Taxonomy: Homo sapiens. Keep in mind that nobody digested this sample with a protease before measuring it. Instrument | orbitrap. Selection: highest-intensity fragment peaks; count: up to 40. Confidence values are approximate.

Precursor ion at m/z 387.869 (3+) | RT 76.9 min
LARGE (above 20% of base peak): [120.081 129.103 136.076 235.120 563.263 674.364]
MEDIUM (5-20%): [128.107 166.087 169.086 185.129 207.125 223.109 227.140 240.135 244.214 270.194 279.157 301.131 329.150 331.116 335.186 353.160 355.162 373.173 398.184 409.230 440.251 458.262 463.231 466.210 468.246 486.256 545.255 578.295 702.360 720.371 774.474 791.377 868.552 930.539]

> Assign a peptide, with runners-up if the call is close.
- IEKDLPHYF [99%]

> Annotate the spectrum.
136.076: immonium Y; 235.120: b4-NH3 2+; 120.081: immonium F; 563.263: y4; 466.210: y3; 166.087: y1; 355.162: int EKD-H2O; 458.262: a4; 373.173: int EKD; 329.150: y2; 398.184: int PHY; 301.131: int HY; 545.255: y4-H2O; 463.231: int DLPH; 791.377: y6; 486.256: b4; 468.246: b4-H2O